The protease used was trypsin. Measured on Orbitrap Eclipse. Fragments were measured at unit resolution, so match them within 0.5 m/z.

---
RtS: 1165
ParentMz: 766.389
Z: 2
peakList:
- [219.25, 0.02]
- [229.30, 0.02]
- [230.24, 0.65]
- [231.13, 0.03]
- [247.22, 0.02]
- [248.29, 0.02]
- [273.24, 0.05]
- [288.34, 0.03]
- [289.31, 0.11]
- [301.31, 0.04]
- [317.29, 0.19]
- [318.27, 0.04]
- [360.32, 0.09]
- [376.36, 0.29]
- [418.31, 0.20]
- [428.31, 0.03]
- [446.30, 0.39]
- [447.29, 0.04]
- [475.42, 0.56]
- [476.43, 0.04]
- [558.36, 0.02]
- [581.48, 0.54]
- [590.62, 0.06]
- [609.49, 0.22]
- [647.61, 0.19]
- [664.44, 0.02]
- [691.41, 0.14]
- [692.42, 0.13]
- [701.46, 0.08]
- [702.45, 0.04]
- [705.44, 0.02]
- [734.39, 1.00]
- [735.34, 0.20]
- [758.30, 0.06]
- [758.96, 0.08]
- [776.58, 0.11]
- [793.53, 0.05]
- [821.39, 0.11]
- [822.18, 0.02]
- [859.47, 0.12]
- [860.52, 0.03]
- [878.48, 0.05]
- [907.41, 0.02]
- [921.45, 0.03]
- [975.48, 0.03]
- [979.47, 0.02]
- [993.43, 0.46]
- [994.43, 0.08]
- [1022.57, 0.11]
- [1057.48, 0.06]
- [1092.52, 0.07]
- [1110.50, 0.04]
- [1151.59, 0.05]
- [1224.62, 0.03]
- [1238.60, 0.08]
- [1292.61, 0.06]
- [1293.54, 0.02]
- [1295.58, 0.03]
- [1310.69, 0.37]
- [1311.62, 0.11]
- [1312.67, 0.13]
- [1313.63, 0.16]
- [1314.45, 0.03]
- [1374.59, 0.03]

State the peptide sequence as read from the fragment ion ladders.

Charge 2+ and m/z 766.389 put the neutral mass of the precursor at 1530.763 Da.

Series: y; read from: C-terminus; start: water plus a proton (19.018):
y1 376.36: +357.34 = K(+229.16)
y2 475.42: +99.06 = V
y4 647.61: +172.19 = a gap that fits A + T, or D + G (order open)
y5 776.58: +128.97 = E
From the final y ion to the full peptide (MH+): 755.19 = an unresolved gap

b series, read from the N-terminus, starting from a proton (1.007):
b1 317.29: +316.28 = S with the terminal +229.16
b2 446.30: +129.01 = E
b3 609.49: +163.19 = Y
b? 1057.48: +447.99 = an unresolved gap
From the last b ion to the whole peptide (MH+ - H2O): 456.28 = a gap that fits K(+229.16) + V (order open)

The complement of y 776.58 lies 146.71 from b 609.49: perhaps F, or M(+15.99)

Partial sequence: [TMT6plex]-SEY[146.71 Da]E[172.19 Da]VK[TMT6plex].

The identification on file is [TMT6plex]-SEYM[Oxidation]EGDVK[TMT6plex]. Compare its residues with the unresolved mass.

Gap 146.71 -> M[Oxidation] (147.035)
Gap 172.19 -> GD (172.048)
Peptide mass: 1530.764 Da (calculated).

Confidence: near certain
Annotation: 289.31 a1 | 317.29 b1 | 376.36 y1 | 418.31 a2 | 428.31 b2-18 | 446.30 b2 | 447.29 b2+i | 475.42 y2 | 476.43 y2+i | 581.48 a3 | 609.49 b3 | 647.61 y4 | 776.58 y5 | 1057.48 b7